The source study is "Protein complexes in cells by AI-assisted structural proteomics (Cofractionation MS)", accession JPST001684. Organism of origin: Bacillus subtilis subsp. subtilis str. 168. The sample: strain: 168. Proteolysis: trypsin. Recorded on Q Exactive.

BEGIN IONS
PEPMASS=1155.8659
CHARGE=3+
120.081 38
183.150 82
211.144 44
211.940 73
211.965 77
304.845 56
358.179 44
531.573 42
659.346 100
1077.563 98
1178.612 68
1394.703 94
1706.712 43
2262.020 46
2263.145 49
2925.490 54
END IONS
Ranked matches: {"ETGEVKDQDVFM[+15.9949]GDFPIM[+15.9949]TDTGTFIINGAER": "low"}
Measured neutral mass: 3464.576 Da
Peak identities:
* 120.08 = imm F
* 183.15 = internal PI-CO
* 211.14 = internal PI
* 358.18 = y3-NH3
* 659.35 = y6
* 1077.56 = y10
* 1178.61 = y11
* 1394.70 = y13